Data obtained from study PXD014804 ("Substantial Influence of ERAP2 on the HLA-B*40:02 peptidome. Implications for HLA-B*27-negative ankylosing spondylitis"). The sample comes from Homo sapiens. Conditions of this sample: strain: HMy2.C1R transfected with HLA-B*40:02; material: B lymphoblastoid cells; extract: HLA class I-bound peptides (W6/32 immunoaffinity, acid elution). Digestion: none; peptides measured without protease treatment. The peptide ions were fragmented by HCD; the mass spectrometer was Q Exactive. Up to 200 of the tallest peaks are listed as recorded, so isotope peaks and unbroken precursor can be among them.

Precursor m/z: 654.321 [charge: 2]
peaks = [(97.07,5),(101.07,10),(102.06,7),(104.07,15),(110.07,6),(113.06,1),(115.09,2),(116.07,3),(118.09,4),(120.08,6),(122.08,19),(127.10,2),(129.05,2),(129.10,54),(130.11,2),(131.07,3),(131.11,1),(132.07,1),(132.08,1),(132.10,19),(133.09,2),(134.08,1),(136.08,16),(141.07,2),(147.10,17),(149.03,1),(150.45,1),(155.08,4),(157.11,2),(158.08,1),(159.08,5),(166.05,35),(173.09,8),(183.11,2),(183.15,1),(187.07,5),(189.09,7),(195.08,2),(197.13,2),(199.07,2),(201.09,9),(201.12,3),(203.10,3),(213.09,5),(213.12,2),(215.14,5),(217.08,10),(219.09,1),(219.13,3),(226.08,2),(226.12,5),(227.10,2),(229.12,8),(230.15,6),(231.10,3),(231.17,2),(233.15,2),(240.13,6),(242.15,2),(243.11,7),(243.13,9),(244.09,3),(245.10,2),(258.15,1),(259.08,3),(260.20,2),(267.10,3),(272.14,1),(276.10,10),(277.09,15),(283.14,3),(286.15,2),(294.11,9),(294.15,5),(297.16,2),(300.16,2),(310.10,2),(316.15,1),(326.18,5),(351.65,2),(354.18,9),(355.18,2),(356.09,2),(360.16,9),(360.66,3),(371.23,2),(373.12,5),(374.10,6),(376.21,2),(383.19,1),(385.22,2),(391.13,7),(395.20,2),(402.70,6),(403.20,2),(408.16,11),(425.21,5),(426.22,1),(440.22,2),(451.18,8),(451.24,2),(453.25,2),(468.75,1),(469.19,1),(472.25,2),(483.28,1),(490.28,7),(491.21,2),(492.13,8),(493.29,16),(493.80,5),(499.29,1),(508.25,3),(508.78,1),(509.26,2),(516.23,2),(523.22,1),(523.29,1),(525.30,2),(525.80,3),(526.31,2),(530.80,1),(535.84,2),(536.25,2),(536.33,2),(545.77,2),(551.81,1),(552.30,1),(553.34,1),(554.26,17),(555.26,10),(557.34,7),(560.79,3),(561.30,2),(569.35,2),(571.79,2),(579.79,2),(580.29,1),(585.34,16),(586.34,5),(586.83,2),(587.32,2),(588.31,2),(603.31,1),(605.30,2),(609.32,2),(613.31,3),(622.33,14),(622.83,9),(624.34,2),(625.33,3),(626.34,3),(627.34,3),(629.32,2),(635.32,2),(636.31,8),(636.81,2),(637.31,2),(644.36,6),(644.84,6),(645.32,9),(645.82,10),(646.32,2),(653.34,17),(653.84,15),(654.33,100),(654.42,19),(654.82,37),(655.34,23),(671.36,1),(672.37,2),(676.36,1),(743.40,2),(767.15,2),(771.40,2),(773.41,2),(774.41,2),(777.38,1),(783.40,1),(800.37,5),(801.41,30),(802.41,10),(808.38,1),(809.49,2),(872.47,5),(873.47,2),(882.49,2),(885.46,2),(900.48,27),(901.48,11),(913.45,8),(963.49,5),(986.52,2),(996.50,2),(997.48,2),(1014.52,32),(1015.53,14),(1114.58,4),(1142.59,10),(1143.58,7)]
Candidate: RDISISEVNQM(ox) 90%
Monoisotopic mass: 1306.6187 Da
Explained intensity: 27%
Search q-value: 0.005
Protein's organism: Homo sapiens
What each peak is: 101.07 = Imm-Q; 102.06 = Imm-E; 166.05 = y1; 272.14 = b2; 276.10 = y2-H2O; 277.09 = y2-NH3; 294.11 = y2; 316.15 = internal DIS; 385.22 = b3; 391.13 = y3-NH3; 408.16 = y3; 472.25 = b4; 557.34 = a5; 571.79 = b10 2+; 585.34 = b5; 586.34 = b5 iso1; 645.32 = precursor-H2O 2+; 645.82 = precursor-H2O 2+ iso1; 672.37 = b6; 773.41 = a7; 774.41 = a7 iso1; 783.40 = b7-H2O; 801.41 = b7; 802.41 = b7 iso1; 900.48 = b8; 901.48 = b8 iso1; 986.52 = a9; 996.50 = b9-H2O; 997.48 = b9-NH3; 1014.52 = b9; 1015.53 = b9 iso1; 1114.58 = a10; 1142.59 = b10; 1143.58 = b10 iso1